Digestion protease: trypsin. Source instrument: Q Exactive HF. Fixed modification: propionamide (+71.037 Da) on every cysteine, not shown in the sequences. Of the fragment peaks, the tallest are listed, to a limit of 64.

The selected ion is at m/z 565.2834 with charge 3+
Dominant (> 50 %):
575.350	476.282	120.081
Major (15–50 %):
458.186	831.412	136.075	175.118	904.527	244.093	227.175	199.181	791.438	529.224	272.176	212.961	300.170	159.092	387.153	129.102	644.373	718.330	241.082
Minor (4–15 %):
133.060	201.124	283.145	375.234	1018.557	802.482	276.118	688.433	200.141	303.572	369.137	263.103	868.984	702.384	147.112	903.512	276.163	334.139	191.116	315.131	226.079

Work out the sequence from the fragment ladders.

For the precursor at m/z 565.2834 in charge state 3+, the neutral mass is 1692.828 Da.

y ions read from the C-terminal end; the starting point is water plus a proton (19.018):
y1 175.118: +156.100 = R
y2 276.163: +101.045 = T
y3 375.234: +99.071 = V
y4 476.282: +101.048 = T
y5 575.350: +99.068 = V
y6 688.433: +113.083 = L/I
y7 802.482: +114.049 = N
y9 1018.557: +216.075 = a gap that could be D + T, or E + S
How far from the last y ion to MH+? 675.28 = a stretch of undetermined residues

In the b series, reading runs from the N-terminus and begins at a proton (1.007):
b(n) 387.153: +386.146 = a stretch of undetermined residues
b(n) 458.186: +71.033 = A
b(n) 529.224: +71.038 = A

From b 529.224, y 1018.557 and the neutral mass: 147.06 = F

Sequence with mass gaps: (386.146 Da)AAF(216.075 Da)NLVTVTR. Read L as L or I.

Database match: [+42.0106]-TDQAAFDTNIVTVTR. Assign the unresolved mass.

[+42.0106]-TDQ weighs 386.144, for the gap of 386.146.
DT weighs 216.075, for the gap of 216.075.
Total: 1692.832 Da calculated, 1692.828 Da from the precursor.

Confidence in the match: 99%
Fragment assignments: Imm-F 120.081; y_1 175.118; VT internal 201.124; b_2-H2O 241.082; DQ internal 244.093; FD internal 263.103; y_2 276.163; DQA internal 315.131; AFD internal 334.139; b_3-H2O 369.137; y_3 375.234; b_3 387.153; b_4 458.186; y_4 476.282; b_5 529.224; y_5 575.350; y_6 688.433; y_7 802.482; y_9 1018.557